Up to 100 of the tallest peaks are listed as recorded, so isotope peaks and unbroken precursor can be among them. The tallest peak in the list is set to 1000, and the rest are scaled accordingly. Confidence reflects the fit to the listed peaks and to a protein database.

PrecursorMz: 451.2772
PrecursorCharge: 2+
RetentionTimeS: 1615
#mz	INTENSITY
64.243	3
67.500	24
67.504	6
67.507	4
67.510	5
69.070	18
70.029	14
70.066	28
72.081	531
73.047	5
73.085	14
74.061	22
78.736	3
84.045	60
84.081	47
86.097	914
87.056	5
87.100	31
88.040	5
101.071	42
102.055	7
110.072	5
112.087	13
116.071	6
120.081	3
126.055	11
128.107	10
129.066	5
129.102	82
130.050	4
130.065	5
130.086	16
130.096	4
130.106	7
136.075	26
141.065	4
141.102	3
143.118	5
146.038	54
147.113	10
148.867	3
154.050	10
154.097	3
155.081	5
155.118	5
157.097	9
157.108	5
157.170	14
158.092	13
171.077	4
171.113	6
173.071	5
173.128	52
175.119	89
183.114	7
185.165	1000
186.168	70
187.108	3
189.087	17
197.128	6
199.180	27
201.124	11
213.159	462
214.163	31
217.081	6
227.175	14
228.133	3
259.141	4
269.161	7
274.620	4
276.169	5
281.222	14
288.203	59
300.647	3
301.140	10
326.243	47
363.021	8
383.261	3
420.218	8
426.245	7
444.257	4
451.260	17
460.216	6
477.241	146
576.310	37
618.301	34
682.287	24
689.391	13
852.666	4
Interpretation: VILVGGSTR (98%)
Modifications: none; Chemical formula: C39H72N12O12; Monoisotopic mass: 900.5393 Da; Share of listed intensity explained: 82%; Backbone bonds with an ion: 6 of 8; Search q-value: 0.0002; Measured neutral mass: 900.540 Da; Order not fixed by the main ion series: V1-I2, G6-S7
Peak labels: 72.081 = immonium V | 73.085 = immonium V 13C | 74.061 = immonium T | 86.097 = immonium L/I | 87.100 = immonium L/I 13C | 112.087 = immonium R-NH3 | 129.102 = int. VG-CO | 157.097 = int. VG | 157.108 = y1-H2O | 158.092 = y1-NH3 | 171.077 = int. ST-H2O | 175.119 = y1 | 185.165 = a2 | 186.168 = a2 13C | 189.087 = int. ST | 199.180 = int. IL-CO | 213.159 = b2 | 214.163 = b2 13C | 227.175 = int. IL | 259.141 = y2-NH3 | 276.169 = y2 | 326.243 = b3 | 383.261 = int. ILVG | 420.218 = y4 | 460.216 = y5-NH3 | 477.241 = y5 | 576.310 = y6 | 689.391 = y7

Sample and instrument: Taxon: Priestia megaterium NBRC 15308 = ATCC 14581. Conditions of this sample: strain: NBRC 15308 (ATCC 14581). Digestion: trypsin. The instrument in this experiment was Q Exactive.